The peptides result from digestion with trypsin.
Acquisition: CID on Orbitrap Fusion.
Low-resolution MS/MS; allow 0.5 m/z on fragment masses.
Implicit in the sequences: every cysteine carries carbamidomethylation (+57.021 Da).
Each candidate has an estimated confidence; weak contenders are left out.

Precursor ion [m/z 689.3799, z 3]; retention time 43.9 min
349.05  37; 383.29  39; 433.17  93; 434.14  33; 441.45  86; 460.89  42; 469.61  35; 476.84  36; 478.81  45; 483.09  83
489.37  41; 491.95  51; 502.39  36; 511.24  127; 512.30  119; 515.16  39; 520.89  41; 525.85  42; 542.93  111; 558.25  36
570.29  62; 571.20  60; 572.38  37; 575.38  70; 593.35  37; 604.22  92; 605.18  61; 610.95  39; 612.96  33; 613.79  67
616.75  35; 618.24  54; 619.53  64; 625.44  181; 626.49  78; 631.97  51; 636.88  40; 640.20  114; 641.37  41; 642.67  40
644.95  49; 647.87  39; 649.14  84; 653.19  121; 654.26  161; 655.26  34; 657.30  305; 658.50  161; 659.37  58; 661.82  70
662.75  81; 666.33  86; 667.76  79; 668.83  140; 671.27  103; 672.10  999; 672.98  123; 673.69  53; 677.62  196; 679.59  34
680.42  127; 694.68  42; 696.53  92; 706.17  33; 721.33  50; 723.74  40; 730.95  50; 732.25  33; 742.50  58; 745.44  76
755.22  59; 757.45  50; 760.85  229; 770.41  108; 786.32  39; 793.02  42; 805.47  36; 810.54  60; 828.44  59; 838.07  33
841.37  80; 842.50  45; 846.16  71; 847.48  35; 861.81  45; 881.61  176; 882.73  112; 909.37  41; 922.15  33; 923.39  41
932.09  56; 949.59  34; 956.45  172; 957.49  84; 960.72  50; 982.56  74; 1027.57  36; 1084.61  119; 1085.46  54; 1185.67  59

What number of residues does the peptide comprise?
It has 21 residues.

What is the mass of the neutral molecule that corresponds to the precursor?
M = (m/z − 1.00728) × 3 = 2065.118 Da.

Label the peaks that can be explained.
433.17 y5+
570.29 y6+ +H
657.30 y7+ +S
770.41 y8+ +I
841.37 y9+ +A
956.45 y10+ +D
1027.57 y11+ +A
1084.61 y12+ +G
542.93 y12++
1185.67 y13+ +T
721.33 y16++ +ANA
383.29 b3+ +RLI
625.44 b5+ +EI
810.54 b7+ +AN
441.45 b8++ +A
982.56 b9+ +T
649.14 b13++
511.24 b10-H2O++
696.53 b6+ or b14-H2O++
881.61 b18++ or b8+
434.14 y5+ isotope
626.49 b5+ isotope
658.50 y7+ isotope
957.49 y10+ isotope
1085.46 y12+ isotope

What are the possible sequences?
{"RLIEIANATGADAISHGATGK": "99%"}

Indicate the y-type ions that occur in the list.
y5, y6, y7, y8, y9, y10, y11, y12, y13 and y16.

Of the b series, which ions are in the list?
b3, b5, b7, b8, b9 and b13.

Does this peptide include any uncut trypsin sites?
The missed-cleavage count is 1, with no cut after R1.

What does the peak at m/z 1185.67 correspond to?
The m/z 1185.67 peak is y13+, meaning the last 13 residues (TGADAISHGATGK), charge 1+.